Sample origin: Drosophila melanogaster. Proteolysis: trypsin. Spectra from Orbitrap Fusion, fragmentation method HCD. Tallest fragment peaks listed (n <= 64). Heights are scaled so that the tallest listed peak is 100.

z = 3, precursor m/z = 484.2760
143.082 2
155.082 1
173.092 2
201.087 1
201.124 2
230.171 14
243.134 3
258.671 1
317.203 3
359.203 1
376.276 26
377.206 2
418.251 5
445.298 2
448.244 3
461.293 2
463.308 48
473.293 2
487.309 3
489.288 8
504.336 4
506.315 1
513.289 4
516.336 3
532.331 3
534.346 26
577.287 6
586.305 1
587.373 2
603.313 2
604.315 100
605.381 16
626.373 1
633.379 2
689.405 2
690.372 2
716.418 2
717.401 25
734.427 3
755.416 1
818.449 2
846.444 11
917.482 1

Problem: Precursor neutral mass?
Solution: In daltons, 1449.806, from (m/z − 1.00728) × 3.

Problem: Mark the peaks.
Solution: 376.276 -> y(1) +K[TMT6plex], 463.308 -> y(2) +S, 534.346 -> y(3) +A, 605.381 -> y(4) +A, 734.427 -> y(5) +E, 317.203 -> b(1) +[TMT6plex]-S, 418.251 -> b(2) +T, 489.288 -> b(3) +A, 604.315 -> b(4) +D, 717.401 -> b(5) +I, 846.444 -> b(6) +E, 917.482 -> b(7) +A, 445.298 -> y(2)-H2O, 516.336 -> y(3)-H2O, 258.671 -> y(3)-H2O²⁺, 587.373 -> y(4)-H2O, 716.418 -> y(5)-H2O, 359.203 -> y(5)-NH3²⁺, 586.305 -> b(4)-H2O, 461.293 -> a(3), 689.405 -> a(5), 818.449 -> a(6), 143.082 -> int AA, 155.082 -> int TA-H2O, 173.092 -> int TA, 201.087 -> int EA, 243.134 -> int IE, 230.171 -> cleaved tag

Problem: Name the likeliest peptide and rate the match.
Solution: [TMT6plex]-STADIEAASK[TMT6plex] - 99%

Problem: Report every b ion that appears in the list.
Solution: b1, b2, b3, b4, b5, b6 and b7.